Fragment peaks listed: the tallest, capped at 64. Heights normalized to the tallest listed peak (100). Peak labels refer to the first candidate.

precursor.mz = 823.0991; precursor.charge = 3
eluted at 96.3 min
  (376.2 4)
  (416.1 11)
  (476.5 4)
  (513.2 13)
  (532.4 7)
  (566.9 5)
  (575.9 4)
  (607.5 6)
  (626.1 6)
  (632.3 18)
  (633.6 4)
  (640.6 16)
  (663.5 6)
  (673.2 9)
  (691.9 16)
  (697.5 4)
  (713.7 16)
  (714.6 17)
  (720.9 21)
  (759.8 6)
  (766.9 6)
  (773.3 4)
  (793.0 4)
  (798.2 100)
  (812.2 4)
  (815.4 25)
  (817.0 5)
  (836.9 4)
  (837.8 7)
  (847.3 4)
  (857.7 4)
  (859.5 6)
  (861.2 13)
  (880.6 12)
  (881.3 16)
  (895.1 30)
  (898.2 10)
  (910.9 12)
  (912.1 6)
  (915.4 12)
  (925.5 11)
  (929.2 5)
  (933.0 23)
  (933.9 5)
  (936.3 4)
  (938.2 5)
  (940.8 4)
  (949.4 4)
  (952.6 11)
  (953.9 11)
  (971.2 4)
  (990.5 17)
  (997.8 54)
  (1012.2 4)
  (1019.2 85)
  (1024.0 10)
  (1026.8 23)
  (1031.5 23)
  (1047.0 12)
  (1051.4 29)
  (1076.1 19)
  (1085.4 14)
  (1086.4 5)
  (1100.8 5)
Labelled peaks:
- y1 +K(tmt), 376.2
- y2 +H, 513.2
- y8 2+, 691.9
- y12 2+, 898.2
- y14 2+ +EA, 997.8
- y15 2+ +G, 1026.8
- b2 +(tmt)-AN(deam), 416.1
- b9, 1085.4
- b5 or b11 2+, 673.2
- b9 13C, 1086.4
Plausible peptides:
1. (tmt)-AN(deam)GEAPPAFPYWYFLHK(tmt) [95%]
Chemical formula: C116[13C]8H169N23[15N]2O28 | Calculated mass: 2466.2778 Da | Bond coverage: 6 of 16 | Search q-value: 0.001

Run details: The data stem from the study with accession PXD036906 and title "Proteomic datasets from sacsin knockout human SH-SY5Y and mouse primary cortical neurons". The sample was prepared from Mus musculus. Protein digestion was performed with trypsin. MS2 fragmentation method: CID. MS2 resolution: low (0.5 m/z tolerance).